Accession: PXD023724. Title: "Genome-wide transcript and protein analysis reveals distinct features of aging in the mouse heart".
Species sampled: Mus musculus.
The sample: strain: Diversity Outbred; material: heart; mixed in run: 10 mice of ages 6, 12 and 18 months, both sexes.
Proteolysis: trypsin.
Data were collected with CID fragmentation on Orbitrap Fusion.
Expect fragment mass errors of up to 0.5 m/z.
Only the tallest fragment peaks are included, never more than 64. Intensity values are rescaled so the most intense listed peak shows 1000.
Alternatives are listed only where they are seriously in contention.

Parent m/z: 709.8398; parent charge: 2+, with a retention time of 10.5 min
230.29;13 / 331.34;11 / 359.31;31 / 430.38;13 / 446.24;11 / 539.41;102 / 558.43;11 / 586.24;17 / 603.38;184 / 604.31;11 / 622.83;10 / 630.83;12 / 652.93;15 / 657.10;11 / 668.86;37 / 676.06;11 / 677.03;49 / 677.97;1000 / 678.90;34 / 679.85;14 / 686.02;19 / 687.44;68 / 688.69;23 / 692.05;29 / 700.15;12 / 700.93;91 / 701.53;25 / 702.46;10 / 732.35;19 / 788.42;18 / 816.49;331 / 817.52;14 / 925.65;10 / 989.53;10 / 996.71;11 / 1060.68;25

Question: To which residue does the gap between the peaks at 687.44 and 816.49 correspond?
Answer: gap=129.05; residue=glutamate (E); residue mass=129.04

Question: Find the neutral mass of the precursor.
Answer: Multiplying (m/z − 1.00728) by 2 gives a neutral mass of 1417.665 Da.

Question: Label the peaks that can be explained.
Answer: y5 = 603.38; y10 = 1060.68; b1 +(tmt)-E = 359.31; b5 = 687.44; b6 +E = 816.49; prec-H2O++ = 700.93; y5 isotope = 604.31; b6 isotope = 817.52

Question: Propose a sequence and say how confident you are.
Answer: (tmt)-EAGAEEPPSM(ox)R 0.99

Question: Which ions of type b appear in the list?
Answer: b1, b5 and b6.

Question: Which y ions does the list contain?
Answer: y5 and y10.